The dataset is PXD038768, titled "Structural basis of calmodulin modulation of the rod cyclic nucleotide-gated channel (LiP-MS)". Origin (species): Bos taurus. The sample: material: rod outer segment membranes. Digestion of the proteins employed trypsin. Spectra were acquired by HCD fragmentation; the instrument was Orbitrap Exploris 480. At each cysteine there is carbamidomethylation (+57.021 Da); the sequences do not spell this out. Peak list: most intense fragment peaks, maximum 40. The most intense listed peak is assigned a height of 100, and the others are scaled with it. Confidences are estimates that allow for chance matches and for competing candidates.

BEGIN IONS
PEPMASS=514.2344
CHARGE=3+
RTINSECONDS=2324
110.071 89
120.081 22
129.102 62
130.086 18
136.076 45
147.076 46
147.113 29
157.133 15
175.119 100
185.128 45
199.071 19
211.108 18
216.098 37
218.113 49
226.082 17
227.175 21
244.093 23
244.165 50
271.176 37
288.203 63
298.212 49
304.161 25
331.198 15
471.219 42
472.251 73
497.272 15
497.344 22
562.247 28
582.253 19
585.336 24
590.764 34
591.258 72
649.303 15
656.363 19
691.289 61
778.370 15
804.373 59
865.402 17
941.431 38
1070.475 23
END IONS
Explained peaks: 110.071 [Imm-H], 175.119 [y1], 216.098 [a2], 226.082 [b2-H2O], 244.093 [b2], 304.161 [y2], 471.219 [b4], 562.247 [y4], 582.253 [b5-H2O], 590.764 [y9-H2O++], 591.258 [y9-NH3++], 649.303 [y10++], 691.289 [y5], 804.373 [y6], 941.431 [y7], 1070.475 [y8]
Best match: NEVQEHLEEEER (0.99)
Mods: none; Molecular formula: C62H97N19O27; Theoretical neutral mass: 1539.6801 Da; Share of listed intensity explained: 46%; Bonds covered: 8 of 11; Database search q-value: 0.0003; Protein match: Clusterin-like protein 1 (CLUL1, Q3ZRW9); Protein positions: 92-103; Precursor neutral mass: 1539.681 Da; Specificity: one end was not made by the enzyme